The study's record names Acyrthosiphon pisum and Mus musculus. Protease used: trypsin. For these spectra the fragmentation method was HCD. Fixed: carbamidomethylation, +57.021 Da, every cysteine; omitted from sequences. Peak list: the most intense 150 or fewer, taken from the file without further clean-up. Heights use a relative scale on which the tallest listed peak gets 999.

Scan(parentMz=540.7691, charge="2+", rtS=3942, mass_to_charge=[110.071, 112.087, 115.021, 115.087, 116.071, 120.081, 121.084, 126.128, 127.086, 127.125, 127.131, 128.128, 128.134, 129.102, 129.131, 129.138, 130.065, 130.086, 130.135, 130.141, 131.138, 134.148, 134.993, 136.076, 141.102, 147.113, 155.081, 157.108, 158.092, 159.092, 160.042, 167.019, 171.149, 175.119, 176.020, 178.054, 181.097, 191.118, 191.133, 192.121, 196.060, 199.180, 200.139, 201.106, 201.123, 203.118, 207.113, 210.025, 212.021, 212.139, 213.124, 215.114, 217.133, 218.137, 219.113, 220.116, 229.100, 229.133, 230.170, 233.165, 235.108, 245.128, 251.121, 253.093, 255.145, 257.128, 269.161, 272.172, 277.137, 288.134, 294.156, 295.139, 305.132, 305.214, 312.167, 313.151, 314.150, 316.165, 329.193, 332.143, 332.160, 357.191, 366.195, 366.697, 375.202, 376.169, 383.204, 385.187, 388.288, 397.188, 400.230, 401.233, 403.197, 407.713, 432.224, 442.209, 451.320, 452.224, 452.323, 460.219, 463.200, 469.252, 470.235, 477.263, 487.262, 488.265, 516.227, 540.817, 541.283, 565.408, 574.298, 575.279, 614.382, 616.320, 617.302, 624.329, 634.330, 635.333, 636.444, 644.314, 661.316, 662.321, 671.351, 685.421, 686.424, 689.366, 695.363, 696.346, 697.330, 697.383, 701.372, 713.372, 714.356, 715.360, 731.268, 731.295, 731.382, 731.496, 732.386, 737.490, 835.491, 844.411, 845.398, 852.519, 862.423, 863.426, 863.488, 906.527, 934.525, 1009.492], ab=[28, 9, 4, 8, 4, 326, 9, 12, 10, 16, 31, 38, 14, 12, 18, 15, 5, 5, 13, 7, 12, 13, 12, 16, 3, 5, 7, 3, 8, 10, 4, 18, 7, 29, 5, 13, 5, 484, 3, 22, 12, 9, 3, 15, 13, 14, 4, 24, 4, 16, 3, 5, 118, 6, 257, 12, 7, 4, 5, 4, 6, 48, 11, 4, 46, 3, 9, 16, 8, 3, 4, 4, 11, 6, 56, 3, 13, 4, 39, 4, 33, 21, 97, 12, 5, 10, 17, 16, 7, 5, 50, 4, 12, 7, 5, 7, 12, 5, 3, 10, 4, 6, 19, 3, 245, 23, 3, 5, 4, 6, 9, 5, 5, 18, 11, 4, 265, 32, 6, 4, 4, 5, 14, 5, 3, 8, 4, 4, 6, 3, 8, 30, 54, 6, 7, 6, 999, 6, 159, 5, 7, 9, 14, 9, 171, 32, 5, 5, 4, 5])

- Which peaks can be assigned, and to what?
  175.119 y1
272.172 y2
329.193 y3
400.230 y4
487.262 y5
634.330 y6
731.382 y7
366.195 y7++
862.423 y8
1009.492 y9
219.113 b2
157.108 y1-H2O
158.092 y1-NH3
255.145 y2-NH3
312.167 y3-NH3
383.204 y4-NH3
469.252 y5-H2O
470.235 y5-NH3
616.320 y6-H2O
617.302 y6-NH3
713.372 y7-H2O
714.356 y7-NH3
357.191 y7-H2O++
844.411 y8-H2O
845.398 y8-NH3
332.143 b3-H2O
191.118 a2
127.086 internal GP-CO
155.081 internal GP
201.106 internal MP-CO
207.113 internal FS-CO
217.133 internal PF-CO
229.100 internal MP
235.108 internal FS
245.128 internal PF
313.151 internal SAGP
314.150 internal PFS-H2O
332.160 internal PFS
376.169 internal FMP
403.197 internal PFSA
460.219 internal PFSAG
463.200 internal MPFS
112.087 R-NH3 immonium
120.081 F immonium
121.084 F immonium M+1
192.121 a2 M+1
218.137 internal PF-CO M+1
220.116 b2 M+1
366.697 y7++ M+1
401.233 y4 M+1
488.265 y5 M+1
635.333 y6 M+1
715.360 y7-NH3 M+1
732.386 y7 M+1
863.426 y8 M+1

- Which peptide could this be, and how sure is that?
  - AFMPFSAGPR (prob. 99%)

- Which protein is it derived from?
  Cytochrome P450 4B1 (Cyp4b1, Q64462, Mus musculus), residues 442 to 451.

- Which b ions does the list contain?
  b2.

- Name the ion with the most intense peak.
  The peak at m/z 731.382 is assigned to y7, which represents the last 7 residues (PFSAGPR), charge 1+.

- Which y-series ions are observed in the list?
  y1, y2, y3, y4, y5, y6, y7, y8 and y9.